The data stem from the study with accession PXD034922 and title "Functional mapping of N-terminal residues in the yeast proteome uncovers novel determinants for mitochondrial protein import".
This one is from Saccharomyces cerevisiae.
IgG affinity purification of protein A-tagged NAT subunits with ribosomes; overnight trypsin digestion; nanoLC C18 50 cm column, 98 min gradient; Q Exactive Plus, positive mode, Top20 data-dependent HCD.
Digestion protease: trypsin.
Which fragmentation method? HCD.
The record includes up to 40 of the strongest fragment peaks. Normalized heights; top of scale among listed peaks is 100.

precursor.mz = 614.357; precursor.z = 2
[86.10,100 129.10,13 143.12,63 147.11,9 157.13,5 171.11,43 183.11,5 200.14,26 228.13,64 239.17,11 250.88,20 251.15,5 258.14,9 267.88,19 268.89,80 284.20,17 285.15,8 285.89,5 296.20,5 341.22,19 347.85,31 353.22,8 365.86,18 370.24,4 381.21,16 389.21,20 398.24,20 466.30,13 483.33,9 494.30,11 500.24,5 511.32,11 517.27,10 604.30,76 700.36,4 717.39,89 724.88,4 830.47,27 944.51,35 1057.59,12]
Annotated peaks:
86.10: Imm-L/I
129.10: y1-H2O
143.12: a2
147.11: y1
171.11: b2
200.14: internal-LN-CO
228.13: internal-LN
258.14: y2-NH3
284.20: b3
341.22: internal-ILN
370.24: a4
381.21: b4-NH3
389.21: y3
398.24: b4
483.33: a5
494.30: b5-NH3
500.24: y4-NH3
511.32: b5
517.27: y4
604.30: y5
700.36: y6-NH3
717.39: y6
830.47: y7
944.51: y8
1057.59: y9
Best hit: GILNIISQNQK (99%)
Elemental formula: C53H94N16O17
Theoretical neutral mass: 1226.6983 Da
Cleavages seen: 8 of 10
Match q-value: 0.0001
Protein match: Suppressor of glycerol defect protein 1 (SGD1, Q06132)
Protein positions: 376-386
Taxon: Saccharomyces cerevisiae
Order not fixed by the main ion series: G1-I2, N9-Q10